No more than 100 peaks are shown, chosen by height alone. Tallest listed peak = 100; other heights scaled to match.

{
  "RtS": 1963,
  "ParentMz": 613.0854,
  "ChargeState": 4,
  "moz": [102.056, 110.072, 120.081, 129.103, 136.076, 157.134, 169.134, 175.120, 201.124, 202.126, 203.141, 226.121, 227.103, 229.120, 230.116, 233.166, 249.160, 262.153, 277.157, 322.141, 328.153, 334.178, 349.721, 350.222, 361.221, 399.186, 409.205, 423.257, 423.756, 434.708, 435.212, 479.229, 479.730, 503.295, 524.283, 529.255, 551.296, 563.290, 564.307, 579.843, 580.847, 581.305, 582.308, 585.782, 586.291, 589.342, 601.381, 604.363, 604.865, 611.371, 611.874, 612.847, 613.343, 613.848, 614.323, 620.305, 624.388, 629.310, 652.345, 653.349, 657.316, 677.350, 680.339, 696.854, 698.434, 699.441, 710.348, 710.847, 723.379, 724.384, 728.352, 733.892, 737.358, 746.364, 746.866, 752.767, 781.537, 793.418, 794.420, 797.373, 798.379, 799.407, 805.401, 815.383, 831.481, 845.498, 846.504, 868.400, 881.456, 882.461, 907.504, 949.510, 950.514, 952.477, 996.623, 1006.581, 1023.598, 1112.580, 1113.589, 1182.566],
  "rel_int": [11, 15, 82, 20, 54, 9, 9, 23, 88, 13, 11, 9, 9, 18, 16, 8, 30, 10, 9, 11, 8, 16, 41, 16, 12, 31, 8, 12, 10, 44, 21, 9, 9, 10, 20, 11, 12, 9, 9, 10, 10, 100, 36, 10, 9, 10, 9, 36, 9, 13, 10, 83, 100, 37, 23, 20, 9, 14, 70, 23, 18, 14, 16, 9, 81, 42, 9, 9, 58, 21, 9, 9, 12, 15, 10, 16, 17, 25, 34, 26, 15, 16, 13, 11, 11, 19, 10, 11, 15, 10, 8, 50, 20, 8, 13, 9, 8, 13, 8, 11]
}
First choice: HLAKSEEDFISYALFPQVAKR (0.90)
Modified residues: none | Error: +13.2 ppm | Matched intensity: 25% | Backbone bonds with an ion: 9 of 20 | From protein: Oxaloacetate decarboxylase, alpha subunit (SAMN02745219_01775, A0A1M6GL86) | Protein positions: 415-435 | Neutral mass: 2448.312 Da
Labelled peaks:
  175.12 y1+
  601.38 y5+
  698.43 y6+
  349.72 y6++
  845.50 y7+
  423.26 y7++
  529.26 b9++
  585.78 b10++
  629.31 b11++
  710.85 b12++
  746.36 b13++
  620.31 b11-H2O++
  737.36 b13-H2O++
  322.14 internal SYA
  102.06 imm. E
  110.07 imm. H
  120.08 imm. F
  136.08 imm. Y
  350.22 y6++ 13C
  423.76 y7++ 13C
  699.44 y6+ 13C
  746.87 b13++ 13C
  846.50 y7+ 13C
Probable co-eluting peptide: DIPETVTEASAAAGYVSR, 3+, precursor 612.97. Ions: b2+ 229.12, y2+ 262.15, y3+ 361.22, y4+ 524.28, y5+ 581.31, y6+ 652.35, y7+ 723.38, y8+ 794.42, y9+ 881.46

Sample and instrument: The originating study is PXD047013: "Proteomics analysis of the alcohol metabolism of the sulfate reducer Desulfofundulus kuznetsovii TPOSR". Organism(s): Desulfofundulus sp. TPOSR. Recorded for this sample: strain: TPOSR (DSM 110707); genome: GCF_011393055.1; material: cells; treatment: lactate (20 mM) as electron donor; time: mid-exponential phase. Digestion protease: trypsin. Mass spectrometer: Orbitrap Exploris 480. Fragmentation method: HCD.